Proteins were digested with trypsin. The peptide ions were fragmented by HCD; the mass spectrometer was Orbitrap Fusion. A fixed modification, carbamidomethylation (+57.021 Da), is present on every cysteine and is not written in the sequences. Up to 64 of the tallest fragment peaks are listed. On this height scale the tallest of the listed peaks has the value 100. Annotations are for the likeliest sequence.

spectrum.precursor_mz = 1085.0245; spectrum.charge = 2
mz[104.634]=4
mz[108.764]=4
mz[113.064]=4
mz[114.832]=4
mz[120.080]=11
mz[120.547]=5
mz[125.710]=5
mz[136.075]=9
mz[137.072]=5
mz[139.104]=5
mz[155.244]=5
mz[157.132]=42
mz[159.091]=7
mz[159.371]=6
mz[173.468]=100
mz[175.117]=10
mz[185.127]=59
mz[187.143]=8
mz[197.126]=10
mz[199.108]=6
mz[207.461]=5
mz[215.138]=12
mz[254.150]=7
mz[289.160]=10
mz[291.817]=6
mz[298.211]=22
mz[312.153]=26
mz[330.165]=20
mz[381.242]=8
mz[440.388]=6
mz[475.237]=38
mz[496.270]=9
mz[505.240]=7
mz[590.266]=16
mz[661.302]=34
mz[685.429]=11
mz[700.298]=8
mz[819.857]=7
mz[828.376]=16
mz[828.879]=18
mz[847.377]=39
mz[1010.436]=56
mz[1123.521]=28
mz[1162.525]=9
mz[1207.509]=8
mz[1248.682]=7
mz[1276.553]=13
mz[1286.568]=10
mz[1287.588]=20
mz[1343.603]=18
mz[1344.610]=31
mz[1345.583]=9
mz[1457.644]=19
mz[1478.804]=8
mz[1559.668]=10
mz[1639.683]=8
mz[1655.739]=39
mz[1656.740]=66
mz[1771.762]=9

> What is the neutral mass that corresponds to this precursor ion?
Neutral mass: 2168.034 Da; formula: (m/z − 1.00728) × 2.

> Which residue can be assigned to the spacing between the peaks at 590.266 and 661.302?
A residue mass of 71.037, that of alanine (A), matches the observed gap of 71.036.

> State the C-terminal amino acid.
Arginine (R)

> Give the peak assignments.
| m/z | ion |
|---|---|
| 1656.740 | y13+ iso1 |
| 185.127 | b2+ |
| 1010.436 | y7+ |
| 157.132 | a2+ |
| 847.377 | y6+ |
| 1655.739 | y13+ |
| 475.237 | y3+ |
| 661.302 | y5+ |
| 1123.521 | y8+ |
| 312.153 | internal-LTD-H2O |
| 298.211 | b3+ |
| 330.165 | internal-LTD |
| 1457.644 | y11+ |
| 1343.603 | y10+ |
| 828.879 | y13++ iso1 |
| 828.376 | y13++ |
| 590.266 | y4+ |
| 215.138 | internal-LT |
| 1286.568 | y9+ |
| 197.126 | internal-LT-H2O |
| 175.117 | y1+ |
| 289.160 | y2+ |
| 496.270 | b5-H2O+ |
| 136.075 | imm. Y |
| 187.143 | internal-LT-CO |
| 381.242 | b4-H2O+ |
| 159.091 | imm. W |
| 819.857 | y13-NH3++ |
| 199.108 | internal-PT |

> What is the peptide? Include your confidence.
AILTDPTNGYIYWADWNR
Confidence: confident

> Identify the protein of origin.
Nidogen-1 (ROHU_031438, A0A498LVN4), residues 992 to 1009; number of other genes with the same peptide: 1.